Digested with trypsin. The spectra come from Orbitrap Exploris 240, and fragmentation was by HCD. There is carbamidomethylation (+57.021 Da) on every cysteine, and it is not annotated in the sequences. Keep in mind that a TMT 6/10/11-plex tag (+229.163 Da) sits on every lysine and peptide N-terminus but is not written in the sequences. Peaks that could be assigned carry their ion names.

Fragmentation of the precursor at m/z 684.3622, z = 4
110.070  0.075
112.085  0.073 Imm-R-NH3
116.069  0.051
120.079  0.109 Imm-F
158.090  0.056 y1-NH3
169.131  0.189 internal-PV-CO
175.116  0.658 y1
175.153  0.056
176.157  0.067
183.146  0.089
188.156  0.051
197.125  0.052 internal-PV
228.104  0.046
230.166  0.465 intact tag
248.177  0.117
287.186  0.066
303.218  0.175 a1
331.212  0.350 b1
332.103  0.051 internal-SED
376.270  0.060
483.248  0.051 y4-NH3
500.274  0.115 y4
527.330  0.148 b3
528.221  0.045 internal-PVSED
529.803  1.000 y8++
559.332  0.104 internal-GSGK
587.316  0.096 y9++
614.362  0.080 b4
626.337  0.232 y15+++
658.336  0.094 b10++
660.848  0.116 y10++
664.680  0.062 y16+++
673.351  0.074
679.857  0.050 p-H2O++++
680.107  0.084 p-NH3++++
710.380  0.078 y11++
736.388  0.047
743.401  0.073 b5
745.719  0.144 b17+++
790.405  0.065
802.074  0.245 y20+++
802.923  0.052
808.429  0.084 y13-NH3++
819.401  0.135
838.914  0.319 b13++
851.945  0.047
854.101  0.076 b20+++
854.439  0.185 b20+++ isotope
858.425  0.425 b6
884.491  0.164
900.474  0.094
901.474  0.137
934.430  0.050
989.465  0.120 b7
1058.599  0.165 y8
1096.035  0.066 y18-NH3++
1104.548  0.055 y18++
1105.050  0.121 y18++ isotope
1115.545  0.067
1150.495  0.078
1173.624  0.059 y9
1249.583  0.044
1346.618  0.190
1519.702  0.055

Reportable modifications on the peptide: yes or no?
Modified: yes (deamidation on N13).

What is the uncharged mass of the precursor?
By the relation M = (m/z − 1.00728) × 4, M is 2733.420 Da.

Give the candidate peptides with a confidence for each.
TPVSEDMLGRVFN[+0.9840]GSGKPIDR
Estimated confidence: 99%
Next best: -

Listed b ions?
b1, b3, b4, b5, b6, b7, b10, b13, b17 and b20.

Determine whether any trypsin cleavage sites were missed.
1 altogether: after R10.

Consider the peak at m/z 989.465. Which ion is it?
At m/z 989.465: b7, corresponding to the first 7 residues (TPVSEDM), charge 1+.

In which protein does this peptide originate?
V-type proton ATPase subunit B, brain isoform (Atp6v1b2, P62814), residues 121 to 141.